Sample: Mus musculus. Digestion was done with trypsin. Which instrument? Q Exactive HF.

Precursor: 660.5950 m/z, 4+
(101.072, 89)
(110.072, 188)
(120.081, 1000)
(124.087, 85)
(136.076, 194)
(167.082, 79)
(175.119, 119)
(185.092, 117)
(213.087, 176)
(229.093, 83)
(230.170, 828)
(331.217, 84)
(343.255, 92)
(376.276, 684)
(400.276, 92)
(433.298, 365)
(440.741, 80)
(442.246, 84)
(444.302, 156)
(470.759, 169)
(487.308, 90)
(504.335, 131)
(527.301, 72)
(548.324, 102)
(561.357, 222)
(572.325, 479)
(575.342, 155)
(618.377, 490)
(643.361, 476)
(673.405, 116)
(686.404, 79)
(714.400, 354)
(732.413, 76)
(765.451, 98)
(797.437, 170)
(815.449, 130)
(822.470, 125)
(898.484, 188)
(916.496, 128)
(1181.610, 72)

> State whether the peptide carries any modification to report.
Yes, the peptide is modified: a TMT 6/10/11-plex tag on the N-terminus and a TMT 6/10/11-plex tag on K22.

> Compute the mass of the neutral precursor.
The neutral mass is 2638.351 Da, from (m/z − 1.00728) × 4.

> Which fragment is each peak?
101.072 (immonium Q), 120.081 (immonium F), 185.092 (int PD-CO), 213.087 (int PD), 229.093 (int NN), 230.170 (cleaved tag), 343.255 (b1), 376.276 (y1), 400.276 (b2), 487.308 (y2-NH3), 504.335 (y2), 561.357 (y3), 572.325 (b4), 618.377 (y4), 643.361 (b5), 686.404 (a6), 714.400 (b6), 765.451 (y5), 797.437 (b7-H2O), 815.449 (b7), 822.470 (y6), 898.484 (b8-H2O), 916.496 (b8), 1181.610 (y9)

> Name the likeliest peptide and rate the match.
[+229.1629]-IGGDAATTVNNNTPDFGFGGQK[+229.1629], confident

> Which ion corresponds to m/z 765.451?
The ion y5 gives the peak at m/z 765.451; it corresponds to the last 5 residues (FGGQK), charge 1+.